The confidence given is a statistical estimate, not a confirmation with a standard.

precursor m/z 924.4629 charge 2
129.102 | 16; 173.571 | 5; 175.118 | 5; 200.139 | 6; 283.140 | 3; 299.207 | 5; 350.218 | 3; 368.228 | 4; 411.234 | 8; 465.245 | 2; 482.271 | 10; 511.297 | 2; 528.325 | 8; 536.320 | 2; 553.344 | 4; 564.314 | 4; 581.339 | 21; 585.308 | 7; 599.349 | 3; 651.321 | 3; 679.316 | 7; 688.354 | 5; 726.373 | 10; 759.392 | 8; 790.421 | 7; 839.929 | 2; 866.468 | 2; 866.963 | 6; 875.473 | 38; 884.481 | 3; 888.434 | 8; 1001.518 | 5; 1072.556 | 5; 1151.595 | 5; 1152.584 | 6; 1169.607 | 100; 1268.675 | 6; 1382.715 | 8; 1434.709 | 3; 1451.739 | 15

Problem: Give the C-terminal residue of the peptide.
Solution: Arginine, R.

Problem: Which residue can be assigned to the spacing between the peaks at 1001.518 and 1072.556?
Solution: The gap is 71.038, which matches alanine (A), residue mass 71.037.

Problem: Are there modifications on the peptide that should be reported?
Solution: Yes, the peptide is modified: phosphorylation on S4 and carbamidomethylation on C12.

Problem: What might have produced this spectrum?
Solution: VAKS[Phospho]NVPALEAC[Carbamidomethyl]PQKR, confident

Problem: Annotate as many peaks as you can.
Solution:
y1 175.118
internal-AK 200.139
b3 299.207
b4-H3PO4 368.228
b5-H3PO4 482.271
y4-NH3 511.297
y4 528.325
b6-H3PO4 581.339
y10 2+ 585.308
a6 651.321
b6 679.316
y5 688.354
y13-H3PO4 2+ 726.373
y6 759.392
y14-H3PO4 2+ 790.421
precursor-H3PO4 2+ 875.473
y7 888.434
y8 1001.518
y9 1072.556
y10-H2O 1151.595
y10-NH3 1152.584
y10 1169.607
y11 1268.675
y12 1382.715
y13-H3PO4 1451.739

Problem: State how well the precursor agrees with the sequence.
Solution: The error is -0.7 ppm relative to the theoretical m/z of 924.4635.

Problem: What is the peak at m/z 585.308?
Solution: m/z 585.308: y10 2+, the last 10 residues (PALEACPQKR), charge 2+.

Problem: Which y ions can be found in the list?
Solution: y1, y4, y5, y6, y7, y8, y9, y10, y11 and y12.

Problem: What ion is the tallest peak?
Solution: The peak at m/z 1169.607 is assigned to y10, which represents the last 10 residues (PALEACPQKR), charge 1+.